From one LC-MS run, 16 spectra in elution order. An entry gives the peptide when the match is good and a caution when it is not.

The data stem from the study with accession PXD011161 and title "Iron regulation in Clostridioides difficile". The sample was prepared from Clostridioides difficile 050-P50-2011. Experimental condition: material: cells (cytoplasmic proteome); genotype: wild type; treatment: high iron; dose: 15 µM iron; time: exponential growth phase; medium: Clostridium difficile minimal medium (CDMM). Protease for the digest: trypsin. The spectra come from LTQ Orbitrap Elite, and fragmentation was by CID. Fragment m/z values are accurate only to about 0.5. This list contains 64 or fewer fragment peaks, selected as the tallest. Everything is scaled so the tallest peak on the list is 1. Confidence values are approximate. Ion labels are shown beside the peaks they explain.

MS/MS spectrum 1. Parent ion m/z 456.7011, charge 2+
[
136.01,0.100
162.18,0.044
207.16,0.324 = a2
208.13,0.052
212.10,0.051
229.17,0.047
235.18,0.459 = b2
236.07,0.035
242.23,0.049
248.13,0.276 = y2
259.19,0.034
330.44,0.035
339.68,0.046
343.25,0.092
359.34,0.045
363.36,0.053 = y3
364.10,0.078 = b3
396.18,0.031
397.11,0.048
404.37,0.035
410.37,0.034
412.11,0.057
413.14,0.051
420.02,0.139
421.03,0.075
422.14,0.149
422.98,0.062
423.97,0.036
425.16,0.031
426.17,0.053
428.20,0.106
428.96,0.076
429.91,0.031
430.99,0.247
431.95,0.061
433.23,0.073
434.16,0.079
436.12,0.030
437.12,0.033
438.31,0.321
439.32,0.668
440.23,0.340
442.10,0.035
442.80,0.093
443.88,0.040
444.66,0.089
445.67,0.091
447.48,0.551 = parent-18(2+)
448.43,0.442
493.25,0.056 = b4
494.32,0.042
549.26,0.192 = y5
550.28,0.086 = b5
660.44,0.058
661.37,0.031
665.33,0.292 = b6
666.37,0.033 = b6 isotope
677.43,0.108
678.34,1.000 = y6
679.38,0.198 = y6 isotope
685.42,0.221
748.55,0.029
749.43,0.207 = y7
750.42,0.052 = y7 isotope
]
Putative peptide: YAEEGN(deam)TK, 0.99
Elemental formula: C38H57N9O17; Mass error: +0.4 ppm; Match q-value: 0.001

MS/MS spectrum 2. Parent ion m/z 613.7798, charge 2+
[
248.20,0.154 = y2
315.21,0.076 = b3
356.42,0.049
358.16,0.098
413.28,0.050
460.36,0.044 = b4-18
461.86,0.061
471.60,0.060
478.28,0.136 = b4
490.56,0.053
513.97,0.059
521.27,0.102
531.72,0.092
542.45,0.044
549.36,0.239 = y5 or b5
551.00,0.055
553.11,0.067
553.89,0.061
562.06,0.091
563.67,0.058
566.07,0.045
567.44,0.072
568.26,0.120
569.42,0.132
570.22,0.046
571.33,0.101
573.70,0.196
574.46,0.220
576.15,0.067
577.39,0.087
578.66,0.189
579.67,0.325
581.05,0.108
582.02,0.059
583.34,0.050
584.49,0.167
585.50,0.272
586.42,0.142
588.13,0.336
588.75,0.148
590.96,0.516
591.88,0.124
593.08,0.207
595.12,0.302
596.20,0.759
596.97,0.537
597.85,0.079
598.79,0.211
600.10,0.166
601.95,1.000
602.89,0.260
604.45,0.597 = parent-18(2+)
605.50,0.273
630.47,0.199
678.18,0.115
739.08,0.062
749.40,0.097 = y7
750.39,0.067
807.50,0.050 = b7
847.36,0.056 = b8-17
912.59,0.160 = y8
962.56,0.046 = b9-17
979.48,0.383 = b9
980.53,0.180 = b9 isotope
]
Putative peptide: ADKYAEEGN(deam)TK, 0.99
Elemental formula: C51H79N13O22; Mass error: -1.0 ppm; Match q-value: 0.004

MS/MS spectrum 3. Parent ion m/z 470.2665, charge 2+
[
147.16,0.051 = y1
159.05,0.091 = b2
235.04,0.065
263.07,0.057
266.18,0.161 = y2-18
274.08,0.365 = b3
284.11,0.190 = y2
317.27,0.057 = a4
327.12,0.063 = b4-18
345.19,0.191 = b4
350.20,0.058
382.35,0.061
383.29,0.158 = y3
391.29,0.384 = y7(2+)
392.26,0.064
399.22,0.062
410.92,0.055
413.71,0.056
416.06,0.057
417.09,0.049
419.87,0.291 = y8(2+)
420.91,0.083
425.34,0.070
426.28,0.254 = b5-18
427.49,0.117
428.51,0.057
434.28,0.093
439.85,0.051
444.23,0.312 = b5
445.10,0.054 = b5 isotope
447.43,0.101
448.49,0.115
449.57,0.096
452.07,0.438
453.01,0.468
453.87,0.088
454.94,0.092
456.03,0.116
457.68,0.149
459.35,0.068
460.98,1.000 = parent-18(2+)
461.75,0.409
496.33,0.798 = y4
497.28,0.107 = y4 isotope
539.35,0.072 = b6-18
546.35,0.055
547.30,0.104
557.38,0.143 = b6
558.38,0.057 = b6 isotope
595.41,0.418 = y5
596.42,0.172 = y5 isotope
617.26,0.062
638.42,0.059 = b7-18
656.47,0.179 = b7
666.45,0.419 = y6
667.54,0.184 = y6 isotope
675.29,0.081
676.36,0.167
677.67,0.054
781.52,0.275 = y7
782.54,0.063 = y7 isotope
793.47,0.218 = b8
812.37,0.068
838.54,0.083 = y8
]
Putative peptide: TGN(deam)AVLVHK, 0.99
Elemental formula: C41H70N12O13; Mass error: -0.1 ppm; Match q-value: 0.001

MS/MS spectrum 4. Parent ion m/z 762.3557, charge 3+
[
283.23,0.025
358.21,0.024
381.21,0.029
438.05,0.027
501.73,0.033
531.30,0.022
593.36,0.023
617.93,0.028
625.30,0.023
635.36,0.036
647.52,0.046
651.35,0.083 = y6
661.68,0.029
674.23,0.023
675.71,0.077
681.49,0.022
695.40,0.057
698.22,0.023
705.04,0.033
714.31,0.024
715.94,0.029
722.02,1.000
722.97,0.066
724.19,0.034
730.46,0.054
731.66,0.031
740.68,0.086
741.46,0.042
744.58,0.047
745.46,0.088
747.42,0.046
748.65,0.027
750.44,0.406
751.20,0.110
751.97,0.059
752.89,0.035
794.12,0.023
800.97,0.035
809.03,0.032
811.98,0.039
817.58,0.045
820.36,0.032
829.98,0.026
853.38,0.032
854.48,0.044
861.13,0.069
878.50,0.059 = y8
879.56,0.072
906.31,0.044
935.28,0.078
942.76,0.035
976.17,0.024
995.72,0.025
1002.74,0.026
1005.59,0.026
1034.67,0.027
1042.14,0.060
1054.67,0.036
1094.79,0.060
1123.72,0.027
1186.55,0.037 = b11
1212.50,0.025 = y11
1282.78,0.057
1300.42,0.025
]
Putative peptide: ALSQNNQQTSNGYNLSSNSEK isolated at M+1, 0.60 or anything else, 0.40

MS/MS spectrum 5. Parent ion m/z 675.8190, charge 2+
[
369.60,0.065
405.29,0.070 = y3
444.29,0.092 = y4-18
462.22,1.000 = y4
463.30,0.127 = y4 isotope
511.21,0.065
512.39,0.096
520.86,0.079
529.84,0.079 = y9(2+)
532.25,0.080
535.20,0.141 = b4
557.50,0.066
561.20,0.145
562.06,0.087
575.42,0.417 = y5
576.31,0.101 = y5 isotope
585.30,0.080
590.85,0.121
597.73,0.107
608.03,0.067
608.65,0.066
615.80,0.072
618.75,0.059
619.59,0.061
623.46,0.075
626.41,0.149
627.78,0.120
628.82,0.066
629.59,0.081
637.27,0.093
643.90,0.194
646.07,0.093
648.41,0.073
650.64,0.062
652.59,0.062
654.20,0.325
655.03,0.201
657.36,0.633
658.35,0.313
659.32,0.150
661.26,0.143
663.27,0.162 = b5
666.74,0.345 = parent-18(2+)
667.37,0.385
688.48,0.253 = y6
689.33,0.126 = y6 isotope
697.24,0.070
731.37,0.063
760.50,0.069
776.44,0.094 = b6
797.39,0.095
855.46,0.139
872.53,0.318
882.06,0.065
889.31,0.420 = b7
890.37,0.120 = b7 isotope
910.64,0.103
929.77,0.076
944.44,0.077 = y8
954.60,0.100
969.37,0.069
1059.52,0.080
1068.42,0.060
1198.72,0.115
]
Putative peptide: M(diox)ENQQLLGTER, 0.85 or anything else, 0.15
Elemental formula: C53H91N17O22S; Mass error: -0.8 ppm; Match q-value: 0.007

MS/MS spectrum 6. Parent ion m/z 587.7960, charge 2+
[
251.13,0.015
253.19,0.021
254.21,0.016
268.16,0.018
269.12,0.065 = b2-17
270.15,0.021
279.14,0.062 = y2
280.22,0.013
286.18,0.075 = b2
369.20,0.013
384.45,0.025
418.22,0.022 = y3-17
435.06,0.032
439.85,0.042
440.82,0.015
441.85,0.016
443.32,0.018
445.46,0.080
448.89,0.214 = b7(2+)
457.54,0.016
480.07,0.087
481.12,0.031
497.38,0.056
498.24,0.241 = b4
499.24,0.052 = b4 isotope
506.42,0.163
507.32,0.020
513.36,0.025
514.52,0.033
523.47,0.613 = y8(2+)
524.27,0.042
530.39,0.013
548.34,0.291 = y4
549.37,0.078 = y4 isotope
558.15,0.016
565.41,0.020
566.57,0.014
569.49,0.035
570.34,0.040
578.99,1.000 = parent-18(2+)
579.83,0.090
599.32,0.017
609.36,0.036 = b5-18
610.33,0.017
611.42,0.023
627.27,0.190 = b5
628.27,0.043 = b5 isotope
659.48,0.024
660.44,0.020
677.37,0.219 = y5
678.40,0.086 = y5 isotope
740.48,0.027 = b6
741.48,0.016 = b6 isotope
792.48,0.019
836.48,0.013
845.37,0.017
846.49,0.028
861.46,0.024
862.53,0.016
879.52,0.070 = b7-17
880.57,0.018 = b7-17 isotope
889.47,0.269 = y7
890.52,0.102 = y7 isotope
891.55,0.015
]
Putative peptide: ERPDEIRPY, 0.99
Elemental formula: C51H79N15O17; Mass error: -0.3 ppm; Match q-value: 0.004

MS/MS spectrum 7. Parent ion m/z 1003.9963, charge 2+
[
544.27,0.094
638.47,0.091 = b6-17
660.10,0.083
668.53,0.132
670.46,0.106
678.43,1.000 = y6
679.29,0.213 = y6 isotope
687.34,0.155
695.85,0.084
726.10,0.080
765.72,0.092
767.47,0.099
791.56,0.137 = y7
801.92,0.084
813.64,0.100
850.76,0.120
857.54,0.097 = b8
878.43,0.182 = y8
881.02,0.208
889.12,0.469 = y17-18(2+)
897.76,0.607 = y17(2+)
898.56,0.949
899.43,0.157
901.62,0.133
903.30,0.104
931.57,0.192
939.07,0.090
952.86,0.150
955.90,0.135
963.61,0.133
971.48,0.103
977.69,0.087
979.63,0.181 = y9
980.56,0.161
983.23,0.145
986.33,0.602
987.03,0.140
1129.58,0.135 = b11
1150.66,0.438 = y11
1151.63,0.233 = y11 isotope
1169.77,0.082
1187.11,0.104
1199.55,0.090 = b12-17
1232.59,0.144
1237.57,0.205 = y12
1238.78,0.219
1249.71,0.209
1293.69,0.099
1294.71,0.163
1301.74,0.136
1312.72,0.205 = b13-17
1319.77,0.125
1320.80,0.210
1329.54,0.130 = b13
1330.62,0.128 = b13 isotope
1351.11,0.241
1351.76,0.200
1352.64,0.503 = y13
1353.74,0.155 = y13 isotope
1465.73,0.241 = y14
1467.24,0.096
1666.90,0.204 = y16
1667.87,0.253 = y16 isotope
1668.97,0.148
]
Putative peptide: LVQNSIN(deam)SGNTSISLDESK, 0.80 or LVQN(deam)SINSGNTSISLDESK, 0.10
The fragments leave the site open.

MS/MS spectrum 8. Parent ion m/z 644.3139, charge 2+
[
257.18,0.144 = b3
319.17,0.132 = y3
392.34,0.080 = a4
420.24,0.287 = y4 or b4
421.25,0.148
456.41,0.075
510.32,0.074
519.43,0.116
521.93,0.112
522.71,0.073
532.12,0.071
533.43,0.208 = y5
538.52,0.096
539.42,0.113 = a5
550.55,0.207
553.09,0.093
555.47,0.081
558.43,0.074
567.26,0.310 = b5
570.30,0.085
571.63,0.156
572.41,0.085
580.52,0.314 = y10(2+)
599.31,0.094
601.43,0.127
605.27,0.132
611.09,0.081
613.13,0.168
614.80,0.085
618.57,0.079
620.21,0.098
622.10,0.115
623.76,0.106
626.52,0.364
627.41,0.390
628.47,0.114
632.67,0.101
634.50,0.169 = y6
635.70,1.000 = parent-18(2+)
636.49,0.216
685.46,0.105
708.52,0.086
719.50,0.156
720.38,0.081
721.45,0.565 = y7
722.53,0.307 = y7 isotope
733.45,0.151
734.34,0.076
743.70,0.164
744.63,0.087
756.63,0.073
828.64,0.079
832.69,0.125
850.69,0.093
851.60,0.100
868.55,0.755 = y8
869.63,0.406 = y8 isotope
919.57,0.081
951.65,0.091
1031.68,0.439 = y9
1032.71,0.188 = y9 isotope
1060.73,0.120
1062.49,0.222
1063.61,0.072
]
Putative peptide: AGQYFSTLTDGK, 0.99
Elemental formula: C57H86N14O20; Mass error: -0.8 ppm; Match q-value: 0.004

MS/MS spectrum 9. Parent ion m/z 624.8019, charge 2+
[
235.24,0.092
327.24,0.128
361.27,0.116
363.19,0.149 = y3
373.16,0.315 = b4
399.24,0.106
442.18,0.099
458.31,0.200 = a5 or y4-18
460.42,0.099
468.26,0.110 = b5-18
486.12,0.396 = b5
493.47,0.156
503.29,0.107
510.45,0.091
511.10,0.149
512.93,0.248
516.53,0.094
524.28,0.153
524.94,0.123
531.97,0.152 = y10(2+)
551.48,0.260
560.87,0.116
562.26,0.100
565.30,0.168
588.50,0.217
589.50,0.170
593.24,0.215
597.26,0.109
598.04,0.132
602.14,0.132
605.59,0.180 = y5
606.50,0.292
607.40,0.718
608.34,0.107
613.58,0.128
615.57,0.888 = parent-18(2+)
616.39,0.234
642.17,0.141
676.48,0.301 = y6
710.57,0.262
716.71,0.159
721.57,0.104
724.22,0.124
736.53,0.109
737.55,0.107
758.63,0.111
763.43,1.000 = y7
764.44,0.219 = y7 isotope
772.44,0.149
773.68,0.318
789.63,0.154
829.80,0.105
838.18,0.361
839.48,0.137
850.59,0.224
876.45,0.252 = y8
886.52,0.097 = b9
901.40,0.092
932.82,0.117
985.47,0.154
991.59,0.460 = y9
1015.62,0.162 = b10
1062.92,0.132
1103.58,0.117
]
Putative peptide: DAADISAELESK, 0.99
Elemental formula: C51H85N13O23; Mass error: +0.9 ppm; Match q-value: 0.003

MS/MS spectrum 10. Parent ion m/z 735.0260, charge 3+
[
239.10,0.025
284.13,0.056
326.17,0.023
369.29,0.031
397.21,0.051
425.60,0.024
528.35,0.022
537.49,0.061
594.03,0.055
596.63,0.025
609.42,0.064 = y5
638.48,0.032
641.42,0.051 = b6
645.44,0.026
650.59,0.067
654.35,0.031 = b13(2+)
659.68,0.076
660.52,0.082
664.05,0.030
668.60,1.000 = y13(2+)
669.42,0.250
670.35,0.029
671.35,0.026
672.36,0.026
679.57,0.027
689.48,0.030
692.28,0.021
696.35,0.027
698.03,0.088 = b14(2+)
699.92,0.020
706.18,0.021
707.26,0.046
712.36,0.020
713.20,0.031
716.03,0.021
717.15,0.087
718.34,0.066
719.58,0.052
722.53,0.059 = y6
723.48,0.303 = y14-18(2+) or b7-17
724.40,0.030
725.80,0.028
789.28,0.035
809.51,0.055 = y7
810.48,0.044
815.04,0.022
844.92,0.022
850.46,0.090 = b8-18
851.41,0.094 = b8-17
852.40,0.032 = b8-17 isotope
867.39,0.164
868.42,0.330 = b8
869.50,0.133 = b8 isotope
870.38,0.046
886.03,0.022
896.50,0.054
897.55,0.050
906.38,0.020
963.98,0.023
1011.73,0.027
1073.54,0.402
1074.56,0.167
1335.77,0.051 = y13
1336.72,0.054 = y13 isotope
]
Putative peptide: VPNTN(deam)NVQPGGNNSSLSFLDK, 0.30 or VPN(deam)TNNVQPGGNNSSLSFLDK, 0.30 or VPNTNN(deam)VQPGGNNSSLSFLDK, 0.25 or anything else, 0.15
The fragments leave the site open.

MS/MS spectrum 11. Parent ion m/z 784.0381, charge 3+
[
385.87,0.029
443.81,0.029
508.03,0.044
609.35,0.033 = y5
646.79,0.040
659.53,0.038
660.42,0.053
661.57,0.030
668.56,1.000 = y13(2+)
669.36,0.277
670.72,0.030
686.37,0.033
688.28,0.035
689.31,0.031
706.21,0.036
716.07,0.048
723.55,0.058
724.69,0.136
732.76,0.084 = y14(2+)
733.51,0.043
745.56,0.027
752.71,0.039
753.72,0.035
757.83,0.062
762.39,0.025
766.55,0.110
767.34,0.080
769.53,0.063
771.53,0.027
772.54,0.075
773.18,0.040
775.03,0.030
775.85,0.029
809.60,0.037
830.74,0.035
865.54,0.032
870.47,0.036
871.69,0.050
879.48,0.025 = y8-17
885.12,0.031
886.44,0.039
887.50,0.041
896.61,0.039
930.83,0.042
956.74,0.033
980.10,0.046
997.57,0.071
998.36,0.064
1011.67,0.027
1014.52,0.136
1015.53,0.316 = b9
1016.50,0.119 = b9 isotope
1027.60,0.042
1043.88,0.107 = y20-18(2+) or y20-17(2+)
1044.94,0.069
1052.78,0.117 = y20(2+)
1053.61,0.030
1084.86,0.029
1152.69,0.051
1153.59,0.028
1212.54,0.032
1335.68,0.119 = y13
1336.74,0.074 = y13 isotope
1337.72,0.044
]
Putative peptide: M(ox)VPN(deam)TNNVQPGGNNSSLSFLDK, 0.25 or M(ox)VPNTN(deam)NVQPGGNNSSLSFLDK, 0.25 or M(ox)VPNTNN(deam)VQPGGNNSSLSFLDK, 0.15 or M(ox)VPNTNNVQ(deam)PGGNNSSLSFLDK, 0.10 or anything else, 0.25
The fragments leave the site open.

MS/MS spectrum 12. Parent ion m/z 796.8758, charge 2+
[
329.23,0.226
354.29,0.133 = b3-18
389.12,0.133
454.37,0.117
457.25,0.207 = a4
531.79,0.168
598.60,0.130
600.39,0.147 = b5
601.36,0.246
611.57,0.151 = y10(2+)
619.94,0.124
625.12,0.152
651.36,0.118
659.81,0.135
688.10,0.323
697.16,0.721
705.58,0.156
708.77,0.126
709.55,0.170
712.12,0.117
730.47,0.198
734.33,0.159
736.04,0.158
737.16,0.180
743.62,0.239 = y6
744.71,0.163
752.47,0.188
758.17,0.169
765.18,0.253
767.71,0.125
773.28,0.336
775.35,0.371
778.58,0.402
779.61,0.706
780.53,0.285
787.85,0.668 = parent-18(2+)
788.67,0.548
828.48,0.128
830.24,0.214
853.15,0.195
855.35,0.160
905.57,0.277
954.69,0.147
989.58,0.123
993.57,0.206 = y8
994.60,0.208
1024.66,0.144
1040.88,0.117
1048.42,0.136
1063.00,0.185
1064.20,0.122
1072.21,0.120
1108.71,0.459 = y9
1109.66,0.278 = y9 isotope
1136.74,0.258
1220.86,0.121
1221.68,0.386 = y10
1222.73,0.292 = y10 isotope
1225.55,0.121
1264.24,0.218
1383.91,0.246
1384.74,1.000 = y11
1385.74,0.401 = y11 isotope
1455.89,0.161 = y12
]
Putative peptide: HAYLN(deam)SYFQTGYK, 0.90
Elemental formula: C75H101N17O22; Mass error: +4.0 ppm; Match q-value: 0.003

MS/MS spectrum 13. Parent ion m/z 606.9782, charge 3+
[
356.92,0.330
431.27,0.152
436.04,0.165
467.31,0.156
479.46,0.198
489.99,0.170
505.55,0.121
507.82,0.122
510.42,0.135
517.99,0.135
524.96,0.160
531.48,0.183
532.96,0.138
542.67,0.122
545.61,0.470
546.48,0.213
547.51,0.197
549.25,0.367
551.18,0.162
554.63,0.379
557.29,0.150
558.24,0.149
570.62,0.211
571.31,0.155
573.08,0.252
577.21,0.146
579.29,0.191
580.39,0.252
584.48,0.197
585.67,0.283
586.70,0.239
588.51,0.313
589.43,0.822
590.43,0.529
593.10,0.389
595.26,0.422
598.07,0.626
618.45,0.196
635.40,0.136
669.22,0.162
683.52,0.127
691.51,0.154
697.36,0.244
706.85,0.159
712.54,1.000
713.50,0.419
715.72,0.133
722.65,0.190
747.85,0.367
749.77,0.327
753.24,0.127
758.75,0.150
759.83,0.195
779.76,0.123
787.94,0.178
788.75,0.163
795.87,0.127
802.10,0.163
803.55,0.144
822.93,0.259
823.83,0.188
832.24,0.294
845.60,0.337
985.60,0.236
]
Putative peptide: none found

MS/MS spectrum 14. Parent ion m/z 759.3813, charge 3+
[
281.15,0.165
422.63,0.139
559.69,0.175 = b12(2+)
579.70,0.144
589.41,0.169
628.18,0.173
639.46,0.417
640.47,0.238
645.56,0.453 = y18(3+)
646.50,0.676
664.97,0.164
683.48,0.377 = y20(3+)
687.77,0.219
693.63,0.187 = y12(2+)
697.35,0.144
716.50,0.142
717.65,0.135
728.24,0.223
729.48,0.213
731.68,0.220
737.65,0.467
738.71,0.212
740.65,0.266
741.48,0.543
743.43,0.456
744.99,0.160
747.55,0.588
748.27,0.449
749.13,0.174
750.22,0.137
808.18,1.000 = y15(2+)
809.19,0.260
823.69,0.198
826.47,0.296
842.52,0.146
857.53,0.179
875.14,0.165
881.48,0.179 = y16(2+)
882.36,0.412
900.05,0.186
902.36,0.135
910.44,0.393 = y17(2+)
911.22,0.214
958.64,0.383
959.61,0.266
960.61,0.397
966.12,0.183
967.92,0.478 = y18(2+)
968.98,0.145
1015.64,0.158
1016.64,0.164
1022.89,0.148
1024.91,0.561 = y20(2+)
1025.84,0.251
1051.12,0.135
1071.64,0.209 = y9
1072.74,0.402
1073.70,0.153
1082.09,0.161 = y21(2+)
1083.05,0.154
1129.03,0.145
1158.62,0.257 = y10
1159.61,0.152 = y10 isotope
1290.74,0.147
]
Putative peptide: LDGGN(deam)GFTGANISPHYDSLLVK, 0.55 or LDGGNGFTGAN(deam)ISPHYDSLLVK, 0.35
The fragments leave the site open.

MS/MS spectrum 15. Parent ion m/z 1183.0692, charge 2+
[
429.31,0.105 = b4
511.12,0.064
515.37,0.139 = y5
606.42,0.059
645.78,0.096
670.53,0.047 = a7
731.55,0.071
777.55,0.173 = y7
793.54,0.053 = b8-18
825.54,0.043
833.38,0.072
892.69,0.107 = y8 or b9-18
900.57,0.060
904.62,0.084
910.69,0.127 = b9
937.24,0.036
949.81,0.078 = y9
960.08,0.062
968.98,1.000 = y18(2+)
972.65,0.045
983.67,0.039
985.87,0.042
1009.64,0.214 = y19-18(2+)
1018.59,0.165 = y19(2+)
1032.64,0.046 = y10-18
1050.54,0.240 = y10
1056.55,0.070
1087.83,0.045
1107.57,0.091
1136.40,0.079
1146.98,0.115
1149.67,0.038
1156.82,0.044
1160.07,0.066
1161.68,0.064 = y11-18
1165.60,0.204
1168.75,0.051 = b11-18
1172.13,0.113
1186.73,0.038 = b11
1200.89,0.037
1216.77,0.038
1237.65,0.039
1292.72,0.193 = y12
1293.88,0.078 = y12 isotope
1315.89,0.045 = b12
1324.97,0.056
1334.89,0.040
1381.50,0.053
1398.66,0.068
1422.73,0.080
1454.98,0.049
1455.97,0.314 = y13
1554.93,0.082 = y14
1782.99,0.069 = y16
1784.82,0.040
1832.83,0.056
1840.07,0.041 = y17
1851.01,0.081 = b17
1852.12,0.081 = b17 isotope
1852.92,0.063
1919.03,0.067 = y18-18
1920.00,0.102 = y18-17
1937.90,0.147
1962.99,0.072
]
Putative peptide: SELVPGDIVYIETGDM(diox)VPADGR, 0.90
Elemental formula: C101H161N25O38S; Mass error: +3.5 ppm; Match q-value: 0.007

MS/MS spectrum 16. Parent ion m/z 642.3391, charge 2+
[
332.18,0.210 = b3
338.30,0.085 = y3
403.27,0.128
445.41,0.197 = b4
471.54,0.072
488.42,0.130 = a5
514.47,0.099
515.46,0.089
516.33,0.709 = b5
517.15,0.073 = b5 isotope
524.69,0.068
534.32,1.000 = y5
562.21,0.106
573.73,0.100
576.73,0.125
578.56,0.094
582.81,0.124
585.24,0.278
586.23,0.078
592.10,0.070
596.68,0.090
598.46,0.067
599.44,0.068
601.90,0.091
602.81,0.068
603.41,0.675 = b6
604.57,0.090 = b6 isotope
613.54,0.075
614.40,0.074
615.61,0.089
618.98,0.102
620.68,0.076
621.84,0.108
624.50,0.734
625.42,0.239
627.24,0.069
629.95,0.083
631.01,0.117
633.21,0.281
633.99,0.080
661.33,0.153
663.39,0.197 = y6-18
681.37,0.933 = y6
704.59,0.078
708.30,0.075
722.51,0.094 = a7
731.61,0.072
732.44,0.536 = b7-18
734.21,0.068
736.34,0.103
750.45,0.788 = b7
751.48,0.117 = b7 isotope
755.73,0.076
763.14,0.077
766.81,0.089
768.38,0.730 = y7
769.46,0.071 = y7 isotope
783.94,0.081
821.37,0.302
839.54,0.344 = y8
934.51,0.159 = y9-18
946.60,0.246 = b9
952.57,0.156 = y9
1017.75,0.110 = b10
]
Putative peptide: AFLLASFPVAM(ox)T, 0.99
Elemental formula: C61H94N12O16S; Mass error: +0.4 ppm; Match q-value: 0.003